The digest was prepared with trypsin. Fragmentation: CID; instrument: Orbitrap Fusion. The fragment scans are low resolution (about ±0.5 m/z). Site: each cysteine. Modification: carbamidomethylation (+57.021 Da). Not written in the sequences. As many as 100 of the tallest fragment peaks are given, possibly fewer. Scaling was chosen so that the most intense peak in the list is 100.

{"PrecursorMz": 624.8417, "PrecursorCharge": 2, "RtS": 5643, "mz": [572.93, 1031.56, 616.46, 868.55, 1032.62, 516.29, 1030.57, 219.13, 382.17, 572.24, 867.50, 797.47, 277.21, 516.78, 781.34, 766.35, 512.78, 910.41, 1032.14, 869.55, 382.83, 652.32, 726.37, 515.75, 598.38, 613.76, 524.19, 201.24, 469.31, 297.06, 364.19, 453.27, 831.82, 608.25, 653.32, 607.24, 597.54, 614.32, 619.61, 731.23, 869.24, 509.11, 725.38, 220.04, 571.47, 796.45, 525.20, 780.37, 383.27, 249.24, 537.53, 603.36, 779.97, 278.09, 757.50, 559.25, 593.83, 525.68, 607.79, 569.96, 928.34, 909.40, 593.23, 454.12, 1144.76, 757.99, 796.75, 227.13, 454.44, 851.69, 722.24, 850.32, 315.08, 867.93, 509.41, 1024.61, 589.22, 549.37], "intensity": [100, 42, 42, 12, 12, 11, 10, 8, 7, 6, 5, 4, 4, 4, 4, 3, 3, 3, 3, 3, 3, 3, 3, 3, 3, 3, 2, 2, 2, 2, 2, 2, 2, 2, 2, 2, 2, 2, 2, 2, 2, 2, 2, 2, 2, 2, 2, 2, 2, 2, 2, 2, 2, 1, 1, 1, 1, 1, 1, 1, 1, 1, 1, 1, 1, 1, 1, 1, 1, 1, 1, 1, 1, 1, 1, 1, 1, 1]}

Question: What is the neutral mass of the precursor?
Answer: (m/z − 1.00728) × 2 = 1247.669 Da.

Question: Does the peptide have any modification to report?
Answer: No, none.

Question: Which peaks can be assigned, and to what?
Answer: {"219.13": "y2", "382.17": "y3", "453.27": "y4", "524.19": "y5", "652.32": "y6", "469.31": "b4", "867.50": "b8", "1030.57": "b9", "201.24": "y2-H2O", "364.19": "y3-H2O"}

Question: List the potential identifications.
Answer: {"LLIEQQAAYLS": "very high, 99%"}